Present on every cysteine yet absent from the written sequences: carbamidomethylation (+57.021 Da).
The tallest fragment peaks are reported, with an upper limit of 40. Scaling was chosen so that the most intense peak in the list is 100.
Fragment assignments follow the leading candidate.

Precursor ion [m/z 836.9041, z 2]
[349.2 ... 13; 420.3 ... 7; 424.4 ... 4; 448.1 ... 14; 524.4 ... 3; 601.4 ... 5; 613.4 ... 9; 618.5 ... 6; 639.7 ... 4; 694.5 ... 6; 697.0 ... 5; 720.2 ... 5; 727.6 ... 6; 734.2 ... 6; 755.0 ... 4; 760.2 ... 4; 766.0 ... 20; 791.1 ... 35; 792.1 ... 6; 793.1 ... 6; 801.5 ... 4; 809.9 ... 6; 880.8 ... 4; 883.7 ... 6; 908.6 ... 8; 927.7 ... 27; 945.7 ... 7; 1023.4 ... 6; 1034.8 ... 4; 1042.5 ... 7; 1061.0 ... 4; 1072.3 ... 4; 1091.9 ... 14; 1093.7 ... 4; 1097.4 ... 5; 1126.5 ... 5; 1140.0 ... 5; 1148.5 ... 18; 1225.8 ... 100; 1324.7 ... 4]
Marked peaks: 524.4 = y(4)+, 694.5 = y(6)+ +AV, 908.6 = y(8)+ +DV, 1225.8 = y(11)+ +PGY, 613.4 = y(11)++, 1324.7 = y(12)+ +V, 349.2 = b(3)+ +YGQ, 448.1 = b(4)+ +V, 420.3 = a(4)+
Interpretation: YGQVPGYDVAVDFSR
Probability correct: 99%
Close rivals: none
PTMs: none | Chemical formula: C76H109N19O24 | Calculated mass: 1671.7893 Da | Intensity explained: 40% | Backbone bonds with an ion: 5 of 14 | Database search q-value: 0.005 | Protein match: General secretion pathway protein D (gspD, Q1D9E0) | Protein positions: 733-747 | Specificity: one end was not made by the enzyme

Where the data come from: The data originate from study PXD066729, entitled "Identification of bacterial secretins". Sample conditions: organism: Myxococcus xanthus; strain: DK1622; material: cell envelope. The peptides result from digestion with trypsin. These are CID spectra acquired on LTQ Orbitrap Elite. Low-resolution MS/MS; allow 0.5 m/z on fragment masses.